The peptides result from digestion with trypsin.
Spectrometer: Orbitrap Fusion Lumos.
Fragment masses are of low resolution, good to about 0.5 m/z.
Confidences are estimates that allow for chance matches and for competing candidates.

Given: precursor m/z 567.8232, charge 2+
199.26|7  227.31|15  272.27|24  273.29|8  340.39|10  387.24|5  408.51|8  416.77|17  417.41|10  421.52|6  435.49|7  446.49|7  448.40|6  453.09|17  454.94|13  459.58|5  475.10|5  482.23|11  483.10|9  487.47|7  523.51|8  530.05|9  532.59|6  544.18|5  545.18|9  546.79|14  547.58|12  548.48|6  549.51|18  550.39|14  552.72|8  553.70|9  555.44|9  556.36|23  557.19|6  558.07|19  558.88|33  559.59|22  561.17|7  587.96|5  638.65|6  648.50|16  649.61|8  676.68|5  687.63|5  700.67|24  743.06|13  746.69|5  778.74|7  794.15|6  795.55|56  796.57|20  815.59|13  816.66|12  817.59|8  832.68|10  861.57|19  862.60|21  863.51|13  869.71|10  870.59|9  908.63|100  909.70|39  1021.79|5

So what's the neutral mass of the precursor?
(m/z − 1.00728) × 2 = 1133.632 Da.

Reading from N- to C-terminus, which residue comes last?
Lysine, K.

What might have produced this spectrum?
ILIFTVEDGK
Estimated confidence: 0.99
Alternatives: none

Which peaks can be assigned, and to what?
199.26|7 [a2]  227.31|15 [b2]  272.27|24 [?]  273.29|8 [?]  340.39|10 [b3]  387.24|5 [?]  408.51|8 [?]  416.77|17 [?]  417.41|10 [?]  421.52|6 [?]  435.49|7 [?]  446.49|7 [?]  448.40|6 [y4]  453.09|17 [?]  454.94|13 [y8^2]  459.58|5 [a4]  475.10|5 [?]  482.23|11 [?]  483.10|9 [?]  487.47|7 [b4]  523.51|8 [?]  530.05|9 [?]  532.59|6 [?]  544.18|5 [?]  545.18|9 [?]  546.79|14 [?]  547.58|12 [?]  548.48|6 [?]  549.51|18 [?]  550.39|14 [?]  552.72|8 [?]  553.70|9 [?]  555.44|9 [?]  556.36|23 [?]  557.19|6 [?]  558.07|19 [?]  558.88|33 [parent-18^2]  559.59|22 [?]  561.17|7 [?]  587.96|5 [?]  638.65|6 [?]  648.50|16 [y6]  649.61|8 [y6 iso1]  676.68|5 [?]  687.63|5 [b6]  700.67|24 [?]  743.06|13 [?]  746.69|5 [?]  778.74|7 [?]  794.15|6 [?]  795.55|56 [y7]  796.57|20 [y7 iso1]  815.59|13 [?]  816.66|12 [?]  817.59|8 [?]  832.68|10 [?]  861.57|19 [?]  862.60|21 [?]  863.51|13 [?]  869.71|10 [?]  870.59|9 [?]  908.63|100 [y8]  909.70|39 [y8 iso1]  1021.79|5 [y9]